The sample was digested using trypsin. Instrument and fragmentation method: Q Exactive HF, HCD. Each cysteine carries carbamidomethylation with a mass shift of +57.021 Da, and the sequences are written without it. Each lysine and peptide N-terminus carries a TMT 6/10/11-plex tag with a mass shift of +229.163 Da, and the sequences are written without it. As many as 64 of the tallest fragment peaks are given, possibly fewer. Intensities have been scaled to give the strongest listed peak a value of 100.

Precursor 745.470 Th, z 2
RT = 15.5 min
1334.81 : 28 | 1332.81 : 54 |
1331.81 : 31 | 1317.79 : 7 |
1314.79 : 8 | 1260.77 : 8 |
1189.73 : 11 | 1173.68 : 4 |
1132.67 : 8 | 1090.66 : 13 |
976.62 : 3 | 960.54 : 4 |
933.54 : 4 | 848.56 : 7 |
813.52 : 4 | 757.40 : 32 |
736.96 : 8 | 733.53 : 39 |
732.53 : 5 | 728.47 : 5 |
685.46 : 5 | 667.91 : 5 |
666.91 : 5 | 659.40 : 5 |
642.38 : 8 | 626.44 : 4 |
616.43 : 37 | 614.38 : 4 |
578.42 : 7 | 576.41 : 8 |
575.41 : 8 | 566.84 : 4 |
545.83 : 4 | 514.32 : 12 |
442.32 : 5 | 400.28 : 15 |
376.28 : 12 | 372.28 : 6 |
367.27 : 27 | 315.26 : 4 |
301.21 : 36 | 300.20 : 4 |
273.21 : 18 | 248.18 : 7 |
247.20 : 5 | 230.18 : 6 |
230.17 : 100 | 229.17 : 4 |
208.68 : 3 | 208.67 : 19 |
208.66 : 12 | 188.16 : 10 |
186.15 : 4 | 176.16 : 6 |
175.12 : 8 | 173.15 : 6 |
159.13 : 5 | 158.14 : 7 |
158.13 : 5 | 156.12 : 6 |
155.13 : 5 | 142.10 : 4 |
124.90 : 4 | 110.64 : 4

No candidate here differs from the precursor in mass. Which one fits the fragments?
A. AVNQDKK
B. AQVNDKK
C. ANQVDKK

It's A: AVNQDKK. Tally of matched b and y ions: 12 for A, 7 for B and 7 for C.

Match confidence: 0.99
Peak identities: 230.17 whole tag, 733.53 y2, 301.21 b1, 757.40 b5, 273.21 a1, 400.28 b2, 1090.66 y5, 514.32 b3, 376.28 y1, 1189.73 y6, 736.96 precursor-NH3^2+, 642.38 b4, 848.56 y3, 372.28 a2, 614.38 a4, 545.83 y5^2+, 976.62 y4